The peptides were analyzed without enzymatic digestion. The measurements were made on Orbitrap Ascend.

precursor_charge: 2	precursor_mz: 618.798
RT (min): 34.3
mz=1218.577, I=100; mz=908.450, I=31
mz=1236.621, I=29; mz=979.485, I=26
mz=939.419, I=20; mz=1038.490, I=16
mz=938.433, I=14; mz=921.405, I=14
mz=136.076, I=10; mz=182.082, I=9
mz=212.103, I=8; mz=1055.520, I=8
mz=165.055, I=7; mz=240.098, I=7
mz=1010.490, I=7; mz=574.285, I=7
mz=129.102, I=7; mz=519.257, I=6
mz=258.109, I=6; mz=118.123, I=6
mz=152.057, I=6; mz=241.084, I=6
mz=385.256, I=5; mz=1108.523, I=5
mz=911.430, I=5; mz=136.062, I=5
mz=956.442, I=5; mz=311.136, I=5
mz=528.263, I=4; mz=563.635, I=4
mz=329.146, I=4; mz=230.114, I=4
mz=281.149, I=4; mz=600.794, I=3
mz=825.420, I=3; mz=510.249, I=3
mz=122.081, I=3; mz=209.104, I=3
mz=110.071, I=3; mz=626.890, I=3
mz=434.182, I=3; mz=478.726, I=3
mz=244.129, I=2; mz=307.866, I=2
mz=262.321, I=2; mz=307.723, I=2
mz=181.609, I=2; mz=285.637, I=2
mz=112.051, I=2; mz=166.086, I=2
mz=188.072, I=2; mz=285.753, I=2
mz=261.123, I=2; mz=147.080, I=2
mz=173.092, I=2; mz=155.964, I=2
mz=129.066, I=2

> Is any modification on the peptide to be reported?
No, nothing to report.

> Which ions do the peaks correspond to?
y1 +Y (182.082), y2 +V (281.149), y8 (908.450), y9 +A (979.485), y10 +E (1108.523), b2 +QE (258.109), b3 +A (329.146), b9 (956.442), b9^2+ (478.726), b10 +V (1055.520), b10^2+ (528.263), b2-H2O (240.098), b2-NH3 (241.084), b3-H2O (311.136), b9-H2O (938.433), b9-NH3 (939.419), b10-NH3 (1038.490), b10-H2O^2+ (519.257), a2 (230.114), imm Y (136.076)

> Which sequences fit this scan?
QEAPERASSVY (firm, 99%)

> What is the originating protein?
C-C chemokine receptor type 5 (CCR5, P51681), residues 329 to 339.

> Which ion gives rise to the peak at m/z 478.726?
Peak m/z 478.726 -> b9^2+: the first 9 residues (QEAPERASS), charge 2+.

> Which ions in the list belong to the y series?
y1, y2, y8, y9 and y10.

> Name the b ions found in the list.
b2, b3, b9 and b10.